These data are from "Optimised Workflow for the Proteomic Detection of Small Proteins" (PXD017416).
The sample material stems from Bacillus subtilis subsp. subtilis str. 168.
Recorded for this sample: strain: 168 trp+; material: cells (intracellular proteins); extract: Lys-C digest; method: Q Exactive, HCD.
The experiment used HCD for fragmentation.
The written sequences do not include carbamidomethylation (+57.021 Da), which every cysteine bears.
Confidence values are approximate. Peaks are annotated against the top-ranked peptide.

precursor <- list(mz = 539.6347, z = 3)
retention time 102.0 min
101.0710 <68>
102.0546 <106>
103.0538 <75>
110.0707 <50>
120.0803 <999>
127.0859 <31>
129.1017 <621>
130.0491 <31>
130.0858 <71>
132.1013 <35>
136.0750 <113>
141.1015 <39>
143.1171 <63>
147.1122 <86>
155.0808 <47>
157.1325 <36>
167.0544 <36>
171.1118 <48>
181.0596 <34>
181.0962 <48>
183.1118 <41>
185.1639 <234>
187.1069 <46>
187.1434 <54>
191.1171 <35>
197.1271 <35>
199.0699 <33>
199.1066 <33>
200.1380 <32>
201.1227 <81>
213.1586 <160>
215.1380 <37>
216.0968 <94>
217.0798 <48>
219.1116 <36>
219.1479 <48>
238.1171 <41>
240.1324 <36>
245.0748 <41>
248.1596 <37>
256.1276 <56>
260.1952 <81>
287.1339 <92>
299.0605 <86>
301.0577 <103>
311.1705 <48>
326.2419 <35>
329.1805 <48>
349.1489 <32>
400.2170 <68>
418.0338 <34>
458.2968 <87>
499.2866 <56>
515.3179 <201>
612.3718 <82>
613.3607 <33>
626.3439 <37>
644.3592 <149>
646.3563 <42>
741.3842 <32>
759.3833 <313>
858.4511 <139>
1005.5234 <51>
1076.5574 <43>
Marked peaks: y1 +K = 147.1122, y2 +L = 260.1952, y4 +PT = 458.2968, y5 +G = 515.3179, y6 +E = 644.3592, y7 +D = 759.3833, y8 +V = 858.4511, y9 +F = 1005.5234, y10 +A = 1076.5574, b2 +LV = 213.1586, b3 +I = 326.2419, b6 +SQA = 612.3718, y1-H2O = 129.1017, y1-NH3 = 130.0858, y6-H2O = 626.3439, y7-H2O = 741.3842, a2 = 185.1639, GP-CO internal = 127.0859, GP internal = 155.0808, PT-CO internal = 171.1118, PT-H2O internal = 181.0962, IS-H2O internal = 183.1118, TL-CO internal = 187.1434, AF-CO internal = 191.1171, TL-H2O internal = 197.1271, PT internal = 199.1066, IS internal = 201.1227, TL internal = 215.1380, SQ internal = 216.0968, DE-CO internal = 217.0798, AF internal = 219.1116, GPT-H2O internal = 238.1171, DE internal = 245.0748, GPT internal = 256.1276, SQA internal = 287.1339, ISQ-H2O internal = 311.1705, ISQ internal = 329.1805, ISQA internal = 400.2170, Imm-Q = 101.0710, Imm-E = 102.0546, Imm-F = 120.0803
Likeliest peptide: LVISQAFVDEGPTLK
Probability correct: 99%
Molecular formula: C74H121N17O23
Precursor mass error: +0.1 ppm
Cleavages seen: 11 of 14
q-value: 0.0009
Species: Bacillus subtilis
Residues whose order the peaks leave open: L1-V2, S4-Q5, P12-T13